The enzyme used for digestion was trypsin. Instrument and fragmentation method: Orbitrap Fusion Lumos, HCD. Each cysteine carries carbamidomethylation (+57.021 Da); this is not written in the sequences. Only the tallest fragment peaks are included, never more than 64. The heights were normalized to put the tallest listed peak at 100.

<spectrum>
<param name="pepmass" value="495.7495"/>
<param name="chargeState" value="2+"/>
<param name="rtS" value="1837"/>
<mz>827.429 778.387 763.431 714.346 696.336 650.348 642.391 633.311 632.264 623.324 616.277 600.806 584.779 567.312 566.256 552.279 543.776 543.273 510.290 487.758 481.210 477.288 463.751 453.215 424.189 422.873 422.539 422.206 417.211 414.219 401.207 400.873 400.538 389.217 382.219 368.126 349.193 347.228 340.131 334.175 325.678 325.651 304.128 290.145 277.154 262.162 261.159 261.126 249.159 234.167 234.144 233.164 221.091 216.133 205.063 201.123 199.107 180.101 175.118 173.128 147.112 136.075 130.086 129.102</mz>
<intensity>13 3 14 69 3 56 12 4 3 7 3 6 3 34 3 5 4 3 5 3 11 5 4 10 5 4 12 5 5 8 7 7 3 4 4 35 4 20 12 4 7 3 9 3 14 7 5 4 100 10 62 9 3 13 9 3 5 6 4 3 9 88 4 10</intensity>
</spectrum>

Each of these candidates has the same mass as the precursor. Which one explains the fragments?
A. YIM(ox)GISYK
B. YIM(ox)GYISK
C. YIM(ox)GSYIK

The peptide is YIM(ox)GYISK (B).

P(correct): 0.99
Identified fragments: y(1)-18 at 129.10, y(1)-17 at 130.09, Imm-Y at 136.08, y(1) at 147.11, int. IS-28 at 173.13, int. IS at 201.12, int. M(ox)G at 205.06, y(2)-18 at 216.13, int. GY at 221.09, y(2) at 234.14, a(2) at 249.16, int. IM(ox) at 261.13, b(2) at 277.15, int. GYI at 334.18, y(3) at 347.23, int. M(ox)GY at 368.13, y(7)-64^2+ at 382.22, y(7)^2+ at 414.22, b(4)-64 at 417.21, b(3) at 424.19, a(4) at 453.22, precursor-64^2+ at 463.75, b(4) at 481.21, y(4) at 510.29, y(5) at 567.31, y(6)-64 at 650.35, y(6)-18 at 696.34, y(6) at 714.35, y(7)-64 at 763.43, y(7) at 827.43